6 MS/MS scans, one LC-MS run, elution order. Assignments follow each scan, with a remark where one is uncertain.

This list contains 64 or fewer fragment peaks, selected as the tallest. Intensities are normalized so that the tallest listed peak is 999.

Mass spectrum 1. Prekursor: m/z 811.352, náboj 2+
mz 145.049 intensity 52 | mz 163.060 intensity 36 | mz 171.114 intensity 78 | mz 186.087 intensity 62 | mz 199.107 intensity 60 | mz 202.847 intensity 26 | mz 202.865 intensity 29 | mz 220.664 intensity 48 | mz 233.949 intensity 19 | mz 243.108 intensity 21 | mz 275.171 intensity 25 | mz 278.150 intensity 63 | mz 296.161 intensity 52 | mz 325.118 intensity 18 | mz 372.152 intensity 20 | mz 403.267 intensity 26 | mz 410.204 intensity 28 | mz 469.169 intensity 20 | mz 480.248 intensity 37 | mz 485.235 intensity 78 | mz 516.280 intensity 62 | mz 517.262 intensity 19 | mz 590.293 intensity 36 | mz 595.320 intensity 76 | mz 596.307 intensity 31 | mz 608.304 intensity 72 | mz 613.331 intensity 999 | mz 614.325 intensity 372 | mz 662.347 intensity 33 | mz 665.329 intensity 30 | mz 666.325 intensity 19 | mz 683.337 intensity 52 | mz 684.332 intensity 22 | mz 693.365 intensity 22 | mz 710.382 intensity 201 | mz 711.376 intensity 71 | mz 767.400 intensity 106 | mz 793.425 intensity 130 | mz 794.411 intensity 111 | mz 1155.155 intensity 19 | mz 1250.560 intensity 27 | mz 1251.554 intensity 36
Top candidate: (cam)-AGGEGGSEEEGSDKGAK 35%
Identified fragments:
186.087 b2
243.108 b3
275.171 y3
372.152 b4
403.267 y4
662.347 y7
1250.560 y13
1251.554 y13 isotope

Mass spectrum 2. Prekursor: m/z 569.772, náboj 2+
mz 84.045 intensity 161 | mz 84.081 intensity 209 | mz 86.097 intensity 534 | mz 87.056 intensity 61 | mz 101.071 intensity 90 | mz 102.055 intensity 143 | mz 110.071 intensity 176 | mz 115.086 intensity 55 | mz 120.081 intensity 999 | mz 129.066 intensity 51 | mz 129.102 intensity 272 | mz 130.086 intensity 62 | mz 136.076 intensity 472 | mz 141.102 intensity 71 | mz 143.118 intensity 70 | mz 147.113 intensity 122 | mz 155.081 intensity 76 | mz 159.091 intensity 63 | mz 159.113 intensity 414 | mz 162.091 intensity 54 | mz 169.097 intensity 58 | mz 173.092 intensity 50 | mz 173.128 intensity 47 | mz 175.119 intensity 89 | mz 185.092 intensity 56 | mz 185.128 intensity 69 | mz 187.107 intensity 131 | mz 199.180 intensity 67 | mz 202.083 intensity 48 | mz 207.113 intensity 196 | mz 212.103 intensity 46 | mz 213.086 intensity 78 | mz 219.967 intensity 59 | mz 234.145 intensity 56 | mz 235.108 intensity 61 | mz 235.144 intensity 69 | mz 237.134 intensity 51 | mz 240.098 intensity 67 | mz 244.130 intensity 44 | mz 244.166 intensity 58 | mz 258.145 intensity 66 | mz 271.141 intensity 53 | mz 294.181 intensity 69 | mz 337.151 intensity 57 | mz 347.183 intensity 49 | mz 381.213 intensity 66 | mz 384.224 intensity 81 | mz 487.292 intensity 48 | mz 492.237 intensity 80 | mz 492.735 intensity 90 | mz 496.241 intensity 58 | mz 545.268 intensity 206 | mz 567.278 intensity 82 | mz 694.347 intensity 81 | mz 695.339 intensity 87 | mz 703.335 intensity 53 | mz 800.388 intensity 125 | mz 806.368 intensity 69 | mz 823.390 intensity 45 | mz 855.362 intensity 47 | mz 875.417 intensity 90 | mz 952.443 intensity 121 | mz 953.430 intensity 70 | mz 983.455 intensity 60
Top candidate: SVEQQADSFK 99%
Modified residues: none; Elemental formula: C48H75N13O19; Specificity: one end was not made by the enzyme
Identified fragments:
84.045 imm(E-H2O)
84.081 imm(K-NH3)
101.071 imm(Q)
102.055 imm(E)
120.081 imm(F)
129.102 y1-H2O
130.086 y1-NH3
147.113 y1
159.113 a2
169.097 b2-H2O
187.107 b2
294.181 y2
381.213 y3
496.241 y4
567.278 y5
695.339 y6
806.368 y7-NH3
823.390 y7
952.443 y8

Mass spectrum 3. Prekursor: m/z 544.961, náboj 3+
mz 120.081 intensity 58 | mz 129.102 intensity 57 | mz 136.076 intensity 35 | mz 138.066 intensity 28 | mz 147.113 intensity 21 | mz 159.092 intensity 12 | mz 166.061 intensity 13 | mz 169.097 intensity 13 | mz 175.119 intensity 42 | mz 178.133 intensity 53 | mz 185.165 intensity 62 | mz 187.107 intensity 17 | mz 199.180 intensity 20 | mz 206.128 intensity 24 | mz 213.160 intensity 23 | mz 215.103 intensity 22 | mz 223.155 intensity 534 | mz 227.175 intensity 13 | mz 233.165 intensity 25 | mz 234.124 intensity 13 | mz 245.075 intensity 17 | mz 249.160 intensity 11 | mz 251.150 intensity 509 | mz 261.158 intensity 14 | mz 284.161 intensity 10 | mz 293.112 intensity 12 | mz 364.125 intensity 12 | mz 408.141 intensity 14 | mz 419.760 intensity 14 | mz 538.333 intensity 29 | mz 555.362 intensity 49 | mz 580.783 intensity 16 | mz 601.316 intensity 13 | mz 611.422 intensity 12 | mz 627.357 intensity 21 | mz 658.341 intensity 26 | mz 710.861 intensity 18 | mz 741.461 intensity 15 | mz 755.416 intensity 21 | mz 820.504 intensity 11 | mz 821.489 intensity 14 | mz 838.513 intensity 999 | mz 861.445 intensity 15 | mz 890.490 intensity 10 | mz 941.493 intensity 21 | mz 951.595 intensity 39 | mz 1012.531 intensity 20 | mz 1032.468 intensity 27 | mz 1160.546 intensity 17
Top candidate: VLFLKDC(cam)VGPEVEK 90%
Modified residues: carbamidomethylation on C7; Elemental formula: C74H121N17O22S; Specificity: one end was not made by the enzyme
Identified fragments:
120.081 imm(F)
129.102 y1-H2O
147.113 y1
185.165 a2
213.160 b2
580.783 y10++
601.316 y5
658.341 y6
710.861 y12++
1032.468 y9

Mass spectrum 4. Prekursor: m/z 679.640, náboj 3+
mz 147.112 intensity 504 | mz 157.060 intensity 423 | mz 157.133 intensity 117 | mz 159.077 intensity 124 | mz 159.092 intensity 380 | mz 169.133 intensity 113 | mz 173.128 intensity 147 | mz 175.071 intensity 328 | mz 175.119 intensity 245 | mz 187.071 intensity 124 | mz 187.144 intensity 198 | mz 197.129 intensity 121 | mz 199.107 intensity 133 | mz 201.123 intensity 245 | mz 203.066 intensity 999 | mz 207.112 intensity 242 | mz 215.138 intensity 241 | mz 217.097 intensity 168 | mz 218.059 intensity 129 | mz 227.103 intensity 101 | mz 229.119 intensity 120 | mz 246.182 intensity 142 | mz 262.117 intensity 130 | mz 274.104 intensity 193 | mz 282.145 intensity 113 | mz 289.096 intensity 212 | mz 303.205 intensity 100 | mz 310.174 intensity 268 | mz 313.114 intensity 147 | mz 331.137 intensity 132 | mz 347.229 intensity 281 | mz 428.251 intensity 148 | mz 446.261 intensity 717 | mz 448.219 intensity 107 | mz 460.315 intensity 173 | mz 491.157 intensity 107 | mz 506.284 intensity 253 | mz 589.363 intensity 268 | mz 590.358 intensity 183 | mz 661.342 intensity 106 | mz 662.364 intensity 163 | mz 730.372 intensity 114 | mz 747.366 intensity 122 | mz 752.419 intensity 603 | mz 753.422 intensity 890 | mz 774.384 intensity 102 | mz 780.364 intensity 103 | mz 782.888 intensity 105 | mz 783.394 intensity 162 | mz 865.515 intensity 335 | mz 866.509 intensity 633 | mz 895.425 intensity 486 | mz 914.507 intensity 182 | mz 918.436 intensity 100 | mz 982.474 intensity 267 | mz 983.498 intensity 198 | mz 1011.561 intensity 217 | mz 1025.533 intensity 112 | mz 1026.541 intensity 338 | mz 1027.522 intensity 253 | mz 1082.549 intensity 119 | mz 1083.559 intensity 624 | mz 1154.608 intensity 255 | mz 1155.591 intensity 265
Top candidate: FSGWYDADLSPAGH(cam)EEAK 30%
Identified fragments:
147.112 y1
159.092 imm(W)
201.123 y2-NH3
207.112 a2
217.097 b2-H2O
448.219 y8++
780.364 y14++
895.425 y8
982.474 y9

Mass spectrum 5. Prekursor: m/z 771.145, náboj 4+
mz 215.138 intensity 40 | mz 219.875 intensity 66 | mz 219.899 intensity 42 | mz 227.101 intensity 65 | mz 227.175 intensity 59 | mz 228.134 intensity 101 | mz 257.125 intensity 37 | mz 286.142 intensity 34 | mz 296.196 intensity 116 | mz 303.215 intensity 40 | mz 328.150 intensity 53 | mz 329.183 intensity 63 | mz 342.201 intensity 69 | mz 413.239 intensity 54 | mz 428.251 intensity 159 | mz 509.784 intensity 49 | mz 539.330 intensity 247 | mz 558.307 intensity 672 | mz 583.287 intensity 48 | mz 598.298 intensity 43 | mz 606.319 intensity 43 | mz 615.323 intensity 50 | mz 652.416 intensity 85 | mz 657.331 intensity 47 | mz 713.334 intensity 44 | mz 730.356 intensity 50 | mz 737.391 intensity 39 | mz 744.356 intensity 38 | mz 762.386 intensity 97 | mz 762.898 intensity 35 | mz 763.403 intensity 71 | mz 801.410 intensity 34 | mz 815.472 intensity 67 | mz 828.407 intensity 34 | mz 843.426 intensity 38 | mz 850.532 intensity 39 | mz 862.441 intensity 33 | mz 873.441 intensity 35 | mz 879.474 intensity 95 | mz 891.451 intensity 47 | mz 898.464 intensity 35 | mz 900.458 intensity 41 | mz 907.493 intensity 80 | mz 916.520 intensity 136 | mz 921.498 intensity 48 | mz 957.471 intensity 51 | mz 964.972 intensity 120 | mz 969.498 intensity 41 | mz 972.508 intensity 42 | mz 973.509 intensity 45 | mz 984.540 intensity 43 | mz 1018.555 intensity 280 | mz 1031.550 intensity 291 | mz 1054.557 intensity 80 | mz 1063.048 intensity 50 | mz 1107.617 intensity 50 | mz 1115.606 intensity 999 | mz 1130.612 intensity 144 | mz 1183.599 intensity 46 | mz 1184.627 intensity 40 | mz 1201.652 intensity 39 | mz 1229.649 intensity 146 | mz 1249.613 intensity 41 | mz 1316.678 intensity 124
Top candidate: QQPTQFINPETPGYVGFANLPN(deam)QVHRK 25%; else QQPTQFINPETPGYVGFANLPNQ(deam)VHRK 20%
Identified fragments, assuming the first:
257.125 b2
303.215 y2
583.287 b5
713.334 b6-NH3
730.356 b6
843.426 b7
862.441 y7-NH3
879.474 y7
957.471 b8
1063.048 y19++

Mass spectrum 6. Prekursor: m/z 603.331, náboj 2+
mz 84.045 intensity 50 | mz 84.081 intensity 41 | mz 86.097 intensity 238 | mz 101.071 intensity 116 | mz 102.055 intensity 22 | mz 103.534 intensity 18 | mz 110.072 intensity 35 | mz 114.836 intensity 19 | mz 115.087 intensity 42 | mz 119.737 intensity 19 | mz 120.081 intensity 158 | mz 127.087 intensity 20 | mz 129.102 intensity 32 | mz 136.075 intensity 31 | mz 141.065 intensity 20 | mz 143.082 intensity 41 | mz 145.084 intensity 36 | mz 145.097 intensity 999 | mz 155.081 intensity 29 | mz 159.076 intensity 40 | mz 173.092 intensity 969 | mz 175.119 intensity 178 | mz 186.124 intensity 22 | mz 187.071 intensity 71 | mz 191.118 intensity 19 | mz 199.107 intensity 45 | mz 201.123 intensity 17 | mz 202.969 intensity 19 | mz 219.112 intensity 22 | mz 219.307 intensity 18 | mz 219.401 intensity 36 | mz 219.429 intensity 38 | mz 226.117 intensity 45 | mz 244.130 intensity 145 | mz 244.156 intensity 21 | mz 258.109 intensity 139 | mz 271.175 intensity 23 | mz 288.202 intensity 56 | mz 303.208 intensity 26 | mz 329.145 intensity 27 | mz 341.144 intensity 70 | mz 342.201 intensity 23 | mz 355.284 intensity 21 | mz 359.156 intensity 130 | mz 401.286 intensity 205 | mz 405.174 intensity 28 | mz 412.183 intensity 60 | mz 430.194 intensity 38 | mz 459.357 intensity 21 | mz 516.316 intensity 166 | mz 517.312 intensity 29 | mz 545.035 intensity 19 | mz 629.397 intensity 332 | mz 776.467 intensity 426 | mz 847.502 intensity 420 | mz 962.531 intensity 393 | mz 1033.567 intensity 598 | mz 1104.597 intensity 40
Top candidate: TAADAFLDLIR 99%
Modified residues: none; Elemental formula: C54H88N14O17; Specificity: one end was not made by the enzyme
Identified fragments:
86.097 imm(L/I)
115.087 int. AA-CO
120.081 imm(F)
143.082 int. AA
145.097 a2
155.081 b2-H2O
159.076 int. AD-CO
173.092 b2
175.119 y1
187.071 int. AD
191.118 int. AF-CO
219.112 int. AF
226.117 b3-H2O
244.130 b3
258.109 int. AAD
271.175 y2-NH3
288.202 y2
329.145 int. AADA
341.144 b4-H2O
342.201 int. LDL
359.156 b4
401.286 y3
405.174 int. ADAF
412.183 b5-H2O
430.194 b5
516.316 y4
629.397 y5
776.467 y6
847.502 y7
962.531 y8
1033.567 y9
1104.597 y10

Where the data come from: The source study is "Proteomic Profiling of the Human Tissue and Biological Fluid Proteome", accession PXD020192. Sample source (organism): Homo sapiens. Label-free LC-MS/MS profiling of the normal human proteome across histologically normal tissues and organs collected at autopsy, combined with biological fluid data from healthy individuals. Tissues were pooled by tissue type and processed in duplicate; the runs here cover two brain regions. Sample details: material: medulla oblongata; clinical group: normal. The peptides come from proteins digested with trypsin. Spectra from Q Exactive HF, fragmentation method HCD.